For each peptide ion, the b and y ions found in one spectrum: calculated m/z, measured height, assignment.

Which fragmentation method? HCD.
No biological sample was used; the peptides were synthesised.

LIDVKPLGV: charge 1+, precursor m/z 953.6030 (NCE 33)
227.175 20 b2
288.192 2 y3
342.202 100 b3
385.245 27 y4
441.271 11 b4
513.340 14 y5
569.366 2 b5
612.408 4 y6
666.419 5 b6
727.435 2 y7
779.503 2 b7

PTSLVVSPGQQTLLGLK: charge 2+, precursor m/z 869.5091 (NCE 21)
147.113 6 y1
199.108 8 b2
260.197 3 y2
286.140 14 b3
317.218 21 y3
399.224 45 b4
430.302 9 y4
498.292 100 b5
527.816 1 y10++
543.386 2 y5
571.332 2 y11++
597.361 94 b6
620.867 1 y12++
644.434 3 y6
670.401 1 y13++
684.393 58 b7
726.943 1 y14++
770.459 4 y15++
772.493 3 y7
781.445 2 b8
820.983 1 y16++
838.467 2 b9
900.551 1 y8
957.573 4 y9
966.525 1 b10
1054.625 77 y10
1094.584 2 b11
1141.658 81 y11
1195.632 1 b12
1240.726 53 y12
1308.716 2 b13
1339.794 14 y13
1421.800 4 b14
1452.878 2 y14
1478.821 1 b15
1539.911 2 y15
1591.905 1 b16

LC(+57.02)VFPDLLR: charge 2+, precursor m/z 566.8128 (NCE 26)
175.119 3 y1
274.122 67 b2
288.203 1 y2
307.187 2 y5++
373.190 35 b3
380.721 2 y6++
401.287 5 y3
510.271 16 y8++
516.314 2 y4
520.259 6 b4
613.367 71 y5
760.435 75 y6
845.423 1 b7
859.504 100 y7
1019.534 6 y8

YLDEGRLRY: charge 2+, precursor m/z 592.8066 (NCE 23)
182.081 7 y1
277.155 7 b2
332.698 13 y5++
397.219 89 y6++
454.733 9 y7++
502.270 16 b8++
511.275 100 y8++

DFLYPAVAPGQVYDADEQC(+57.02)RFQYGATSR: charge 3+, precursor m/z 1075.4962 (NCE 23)
175.119 1 y1
263.103 34 b2
376.187 57 b3
539.250 10 b4
636.303 1 b5
707.340 1 b6
751.844 2 y12++
806.408 4 b7
809.357 1 y13++
844.876 4 y14++
877.445 3 b8
902.389 1 y15++
983.921 2 y16++
1033.455 1 y17++
1097.484 1 y18++
1125.995 3 y19++
1174.522 42 y20++
1210.040 26 y21++
1258.647 1 b12
1259.574 6 y22++
1295.093 5 y23++
1343.619 100 y24++
1373.638 1 y11
1425.151 6 y25++
1481.693 1 y26++
1482.169 1 b26++
1502.681 1 y12
1688.745 1 y14
1966.835 1 y16

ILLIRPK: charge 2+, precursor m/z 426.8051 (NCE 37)
147.113 5 y1
227.175 25 b2
244.166 14 y2
313.721 2 y5++
340.259 1 b3
370.263 1 y6++
400.267 9 y3
513.351 34 y4
626.435 100 y5
739.519 44 y6

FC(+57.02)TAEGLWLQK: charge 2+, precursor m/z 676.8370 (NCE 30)
147.113 13 y1
275.171 15 y2
308.106 44 b2
388.255 25 y3
409.154 8 b3
480.191 1 b4
574.335 30 y4
603.303 5 y10++
687.419 6 y5
744.440 43 y6
779.339 1 b7
873.483 32 y7
944.520 48 y8
965.419 1 b8
1045.568 100 y9
1205.598 9 y10

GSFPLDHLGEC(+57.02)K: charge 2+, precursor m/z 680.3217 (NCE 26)
145.061 1 b2
147.113 3 y1
292.129 2 b3
307.143 10 y2
389.182 3 b4
429.692 1 y7++
436.186 1 y3
486.234 1 y8++
493.208 7 y4
502.266 1 b5
534.761 100 y9++
606.292 5 y5
608.295 28 y10++
617.293 1 b6
651.811 3 y11++
743.350 8 y6
754.352 2 b7
858.377 9 y7
867.436 3 b8
924.457 1 b9
971.461 7 y8
1053.500 6 b10
1068.514 37 y9
1213.531 2 b11
1215.583 1 y10